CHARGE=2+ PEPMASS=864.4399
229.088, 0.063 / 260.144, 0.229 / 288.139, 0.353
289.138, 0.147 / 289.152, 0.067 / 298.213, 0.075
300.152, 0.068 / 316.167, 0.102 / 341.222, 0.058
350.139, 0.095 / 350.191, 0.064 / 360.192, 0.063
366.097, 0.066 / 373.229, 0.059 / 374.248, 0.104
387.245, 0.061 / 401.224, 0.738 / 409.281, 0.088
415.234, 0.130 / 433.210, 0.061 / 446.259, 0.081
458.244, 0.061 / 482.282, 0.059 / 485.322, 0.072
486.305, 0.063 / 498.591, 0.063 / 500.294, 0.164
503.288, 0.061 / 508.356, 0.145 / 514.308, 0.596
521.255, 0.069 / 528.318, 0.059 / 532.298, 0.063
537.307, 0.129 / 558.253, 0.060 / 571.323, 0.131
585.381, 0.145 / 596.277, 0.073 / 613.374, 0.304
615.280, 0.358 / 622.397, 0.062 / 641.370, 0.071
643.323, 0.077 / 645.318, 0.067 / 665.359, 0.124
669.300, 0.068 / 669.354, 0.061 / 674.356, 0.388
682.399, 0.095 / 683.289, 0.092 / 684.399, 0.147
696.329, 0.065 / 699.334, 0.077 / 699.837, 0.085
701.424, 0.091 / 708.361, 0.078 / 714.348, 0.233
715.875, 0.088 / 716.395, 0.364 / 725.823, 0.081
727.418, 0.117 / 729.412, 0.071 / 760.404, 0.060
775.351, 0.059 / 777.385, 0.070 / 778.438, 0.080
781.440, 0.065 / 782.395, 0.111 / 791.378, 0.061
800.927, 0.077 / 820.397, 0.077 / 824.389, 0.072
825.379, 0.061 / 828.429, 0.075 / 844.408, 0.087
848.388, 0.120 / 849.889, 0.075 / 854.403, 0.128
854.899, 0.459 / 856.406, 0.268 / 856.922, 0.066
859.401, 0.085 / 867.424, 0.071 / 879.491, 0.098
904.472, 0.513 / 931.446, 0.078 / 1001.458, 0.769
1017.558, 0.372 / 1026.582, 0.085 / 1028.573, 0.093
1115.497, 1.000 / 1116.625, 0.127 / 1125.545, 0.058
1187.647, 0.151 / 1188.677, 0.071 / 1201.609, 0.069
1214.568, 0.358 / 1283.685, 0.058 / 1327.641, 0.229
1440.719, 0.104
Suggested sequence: C(+71.04)ILLVNPDDAEELGR (prob. 0.99)
Molecular formula: C73H122N20O26S
Matched intensity: 38%
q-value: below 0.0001
Source protein: Probable D-lactate dehydrogenase, mitochondrial (LDHD, Q86WU2)
Position in protein: 429-443
Precursor neutral mass: 1726.865 Da
Cleavage: one end was not made by the enzyme
Identified fragments:
- 260.144: a2
- 288.139: b2
- 373.229: a3
- 401.224: b3
- 514.308: b4
- 558.253: y10++
- 585.381: a5
- 613.374: b5
- 674.356: y6
- 727.418: b6
- 1001.458: y9
- 1115.497: y10
- 1125.545: b10
- 1214.568: y11
- 1327.641: y12
- 1440.719: y13

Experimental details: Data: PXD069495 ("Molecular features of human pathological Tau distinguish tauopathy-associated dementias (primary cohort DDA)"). Organism of origin: Homo sapiens. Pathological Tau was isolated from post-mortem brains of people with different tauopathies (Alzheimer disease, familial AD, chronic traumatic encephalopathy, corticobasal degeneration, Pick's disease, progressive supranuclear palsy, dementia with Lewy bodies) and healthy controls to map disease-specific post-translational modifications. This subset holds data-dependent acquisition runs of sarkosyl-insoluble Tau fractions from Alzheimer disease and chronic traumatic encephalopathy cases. The protease used was trypsin. The instrument was timsTOF Pro.